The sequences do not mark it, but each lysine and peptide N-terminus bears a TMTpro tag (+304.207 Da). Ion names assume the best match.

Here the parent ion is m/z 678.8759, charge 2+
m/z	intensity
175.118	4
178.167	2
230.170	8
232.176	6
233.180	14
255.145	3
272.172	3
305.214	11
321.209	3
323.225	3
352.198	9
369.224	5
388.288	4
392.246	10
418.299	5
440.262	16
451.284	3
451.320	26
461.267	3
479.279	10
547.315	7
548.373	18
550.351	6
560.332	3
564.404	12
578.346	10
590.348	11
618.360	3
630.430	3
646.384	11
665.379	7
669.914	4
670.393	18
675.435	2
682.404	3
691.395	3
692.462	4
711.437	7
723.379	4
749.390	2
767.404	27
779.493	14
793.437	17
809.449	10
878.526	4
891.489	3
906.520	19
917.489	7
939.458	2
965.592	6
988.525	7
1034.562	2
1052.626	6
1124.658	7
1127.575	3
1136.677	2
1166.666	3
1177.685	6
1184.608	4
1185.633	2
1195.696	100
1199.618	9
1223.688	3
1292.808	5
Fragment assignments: 175.118 is y1+, 255.145 is y2-NH3+, 272.172 is y2+, 305.214 is cleaved tag, 352.198 is y3-NH3+, 369.224 is y3+, 418.299 is b1+, 440.262 is y4+, 590.348 is b3+, 691.395 is b4+, 749.390 is y7-H2O+, 767.404 is y7+, 917.489 is b6+, 939.458 is y9+, 988.525 is b7+
Call: LGDTPEAPPR [0.99]
Matched intensity: 21% | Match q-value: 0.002 | Protein match: EH domain-binding protein 1-like protein 1 (Ehbp1l1, Q99MS7) | Species: Mus musculus | Observed mass: 1355.737 Da

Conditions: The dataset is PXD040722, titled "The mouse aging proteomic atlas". Origin (species): Mus musculus. Proteomic atlas of aging across eight mouse tissues (aorta, brain, heart, kidney, liver, lung, gastrocnemius muscle, abdominal skin) from male mice aged 6, 15, 24 and 30 months, with 4 biological replicates per age. Whole-tissue lysates and, for five tissues, a low-soluble protein-enriched fraction were analysed with TMT16plex labelling, so each multiplexed run combines all ages. Proteins were proteolysed with trypsin. Measurements were performed with Orbitrap Fusion Lumos as the instrument.